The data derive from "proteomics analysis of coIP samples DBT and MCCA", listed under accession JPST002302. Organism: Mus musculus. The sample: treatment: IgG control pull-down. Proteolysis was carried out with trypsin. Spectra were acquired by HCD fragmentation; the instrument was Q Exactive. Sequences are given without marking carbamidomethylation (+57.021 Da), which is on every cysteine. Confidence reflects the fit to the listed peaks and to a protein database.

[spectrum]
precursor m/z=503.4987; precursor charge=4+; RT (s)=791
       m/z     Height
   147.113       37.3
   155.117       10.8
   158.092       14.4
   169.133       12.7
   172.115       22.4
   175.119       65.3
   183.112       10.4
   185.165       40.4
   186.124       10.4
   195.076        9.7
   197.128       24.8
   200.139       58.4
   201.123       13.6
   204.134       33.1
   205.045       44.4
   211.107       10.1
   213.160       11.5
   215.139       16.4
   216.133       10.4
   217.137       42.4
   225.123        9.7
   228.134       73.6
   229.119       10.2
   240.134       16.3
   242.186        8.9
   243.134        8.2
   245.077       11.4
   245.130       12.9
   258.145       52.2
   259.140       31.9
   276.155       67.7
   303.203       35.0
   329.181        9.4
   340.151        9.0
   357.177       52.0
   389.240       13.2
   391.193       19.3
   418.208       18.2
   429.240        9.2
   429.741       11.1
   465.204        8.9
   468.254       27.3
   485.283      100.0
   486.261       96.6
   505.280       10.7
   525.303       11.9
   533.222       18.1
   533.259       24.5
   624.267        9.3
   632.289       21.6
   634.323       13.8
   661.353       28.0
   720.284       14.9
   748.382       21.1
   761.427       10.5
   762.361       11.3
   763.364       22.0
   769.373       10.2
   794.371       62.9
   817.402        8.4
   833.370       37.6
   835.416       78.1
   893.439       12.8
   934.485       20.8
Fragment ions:
  147.113 y1 +K
  204.134 y2 +G
  303.203 y3 +V
  533.259 y5 +DD
  661.353 y6 +K
  748.382 y7 +S
  835.416 y8 +S
  418.208 y8²⁺
  934.485 y9 +V
  245.130 b2 +ML
  186.124 y2-H2O
  817.402 y8-H2O
  217.137 a2
  329.181 int KAE
ID: MLKAEM(ox)EDLVSSKDDVGK, probability 0.95
Modifications: oxidation on M6 | Chemical formula: C83H143N21O32S2 | Mass error: +0.4 ppm | Share of listed intensity explained: 23% | Backbone bonds with an ion: 9 of 17 | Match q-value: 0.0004 | From protein: Myosin-11 (Myh11, O08638) | Position in protein: 1508-1525 | Taxon: Mus musculus | Residues the ladder does not order: M1-L2, K3-L9